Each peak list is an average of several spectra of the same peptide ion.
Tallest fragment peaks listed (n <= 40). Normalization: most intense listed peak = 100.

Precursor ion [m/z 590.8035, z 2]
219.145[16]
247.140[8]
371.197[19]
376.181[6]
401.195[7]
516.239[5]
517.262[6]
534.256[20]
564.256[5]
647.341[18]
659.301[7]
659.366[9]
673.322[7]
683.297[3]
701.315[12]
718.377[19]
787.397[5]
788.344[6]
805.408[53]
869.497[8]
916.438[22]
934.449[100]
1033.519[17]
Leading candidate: FVESALYHSK (prob. 0.99)
Share of listed intensity explained: 75%
Bond coverage: 5 of 9
Order not fixed by the main ion series: A5-Y7, H8-K10
Fragment annotation: y3 371.197 | y6 718.377 | y7 805.408 | y8 934.449 | y9 1033.519 | y9^2+ 517.262 | b2 247.140 | b3 376.181 | y7-18 787.397 | y8-18 916.438 | b5-18 516.239 | a2 219.145 | internal-ESAL 401.195

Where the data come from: Species of origin: Zea mays. Ions fragmented via CID.